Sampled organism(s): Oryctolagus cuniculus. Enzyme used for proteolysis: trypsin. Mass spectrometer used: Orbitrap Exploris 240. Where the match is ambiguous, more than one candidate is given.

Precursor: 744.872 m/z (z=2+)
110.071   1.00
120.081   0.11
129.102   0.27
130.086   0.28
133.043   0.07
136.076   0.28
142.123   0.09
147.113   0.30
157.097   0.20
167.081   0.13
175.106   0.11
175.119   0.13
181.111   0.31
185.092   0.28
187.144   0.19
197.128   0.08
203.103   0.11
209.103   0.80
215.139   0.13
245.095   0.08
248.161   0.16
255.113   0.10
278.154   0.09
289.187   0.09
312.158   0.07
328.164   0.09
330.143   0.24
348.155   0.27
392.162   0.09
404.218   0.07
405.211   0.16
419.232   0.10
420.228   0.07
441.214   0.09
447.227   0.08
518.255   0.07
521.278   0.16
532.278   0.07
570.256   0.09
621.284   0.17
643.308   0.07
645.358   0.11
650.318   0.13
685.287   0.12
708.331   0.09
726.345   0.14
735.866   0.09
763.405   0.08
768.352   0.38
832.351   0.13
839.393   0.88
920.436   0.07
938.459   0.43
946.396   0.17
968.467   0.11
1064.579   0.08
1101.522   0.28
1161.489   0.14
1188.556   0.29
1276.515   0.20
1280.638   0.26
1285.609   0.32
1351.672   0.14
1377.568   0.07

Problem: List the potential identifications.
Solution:
1) HATDTSLIEC(cam)LTK, probability 0.99

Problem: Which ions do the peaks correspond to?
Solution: 110.071 -> imm H | 209.103 -> b2 | 181.111 -> a2 | 147.113 -> y1 | 130.086 -> y1-NH3 | 129.102 -> y1-H2O | 1280.638 -> y11 | 621.284 -> b11++ | 521.278 -> y4 | 248.161 -> y2 | 726.345 -> b7 | 1351.672 -> y12 | 650.318 -> y5 | 968.467 -> b9 | 735.866 -> parent-H2O++ | 708.331 -> b7-H2O | 1064.579 -> y9 | 763.405 -> y6 | 133.043 -> imm C(cam)
Likely co-fragmented peptide: LTDSQNFDEYMK, charge 2, m/z 745.83; its peaks: 215.139 -> b2 | 278.154 -> y2 | 441.214 -> y3 | 570.256 -> y4 | 685.287 -> y5 | 832.351 -> y6 | 946.396 -> y7 | 1161.489 -> y9 | 1276.515 -> y10 | 1377.568 -> y11